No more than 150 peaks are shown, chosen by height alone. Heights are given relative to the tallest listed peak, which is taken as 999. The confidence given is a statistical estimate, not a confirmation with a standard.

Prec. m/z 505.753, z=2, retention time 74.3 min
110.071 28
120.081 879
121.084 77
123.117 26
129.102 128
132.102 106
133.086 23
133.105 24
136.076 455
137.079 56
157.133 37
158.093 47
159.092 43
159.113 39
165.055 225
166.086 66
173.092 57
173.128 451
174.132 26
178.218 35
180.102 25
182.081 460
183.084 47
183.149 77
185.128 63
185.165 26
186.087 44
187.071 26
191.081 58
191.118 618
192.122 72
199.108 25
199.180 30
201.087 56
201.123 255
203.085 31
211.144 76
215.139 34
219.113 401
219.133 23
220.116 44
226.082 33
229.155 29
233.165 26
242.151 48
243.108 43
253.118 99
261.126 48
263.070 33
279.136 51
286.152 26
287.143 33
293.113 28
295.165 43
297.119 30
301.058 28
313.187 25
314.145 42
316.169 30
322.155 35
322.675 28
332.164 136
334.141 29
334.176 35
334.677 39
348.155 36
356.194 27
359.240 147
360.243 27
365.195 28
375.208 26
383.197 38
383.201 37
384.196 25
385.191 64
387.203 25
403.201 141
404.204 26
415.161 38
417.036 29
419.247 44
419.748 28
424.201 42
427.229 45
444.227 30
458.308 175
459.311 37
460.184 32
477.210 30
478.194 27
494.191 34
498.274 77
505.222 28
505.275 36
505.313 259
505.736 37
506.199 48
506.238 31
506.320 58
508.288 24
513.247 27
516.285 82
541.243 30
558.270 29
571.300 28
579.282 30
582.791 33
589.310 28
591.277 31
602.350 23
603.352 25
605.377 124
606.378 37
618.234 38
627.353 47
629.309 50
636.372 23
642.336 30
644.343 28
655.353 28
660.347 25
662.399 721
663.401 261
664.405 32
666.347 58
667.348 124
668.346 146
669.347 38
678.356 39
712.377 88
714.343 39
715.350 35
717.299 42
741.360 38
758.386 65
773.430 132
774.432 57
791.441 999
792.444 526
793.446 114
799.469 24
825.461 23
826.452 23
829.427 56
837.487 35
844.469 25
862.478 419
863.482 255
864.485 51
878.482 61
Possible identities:
1) SLMALQNAY 99%
Explained intensity: 21%
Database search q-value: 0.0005
Source protein: Fatty acid synthase (FASN, P49327)
Precursor neutral mass: 1009.491 Da
Residues whose order the peaks leave open: S1-L2
Peak assignments:
136.076 → immonium Y
137.079 → immonium Y iso1
173.128 → a2+
174.132 → a2+ iso1
182.081 → y1+
183.084 → y1+ iso1
201.123 → b2+
253.118 → y2+
313.187 → internal-ALQ
314.145 → internal-QNA
316.169 → internal-LMA
332.164 → b3+
356.194 → internal-LQN
375.208 → a4+
385.191 → b4-H2O+
403.201 → b4+
404.204 → b4+ iso1
427.229 → internal-ALQN
444.227 → internal-MALQ
477.210 → y4-H2O+
478.194 → y4-NH3+
498.274 → b5-H2O+
516.285 → b5+
591.277 → y5-NH3+
644.343 → b6+
741.360 → b7-NH3+
758.386 → b7+
829.427 → b8+
Probable co-eluting peptide: FAEGFVRAL, 2+, precursor 505.28. Ions: y1+ 132.102, b2+ 219.113, b3+ 348.155, y3+ 359.240, y4+ 458.308, y5+ 605.377, y6+ 662.399, y7+ 791.441, y8+ 862.478

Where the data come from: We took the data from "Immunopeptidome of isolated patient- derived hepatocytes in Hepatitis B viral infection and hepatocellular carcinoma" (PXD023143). Source species: Homo sapiens. The samples were not digested with a protease. Peptides were fragmented with HCD and the spectra were recorded on Orbitrap Fusion Lumos.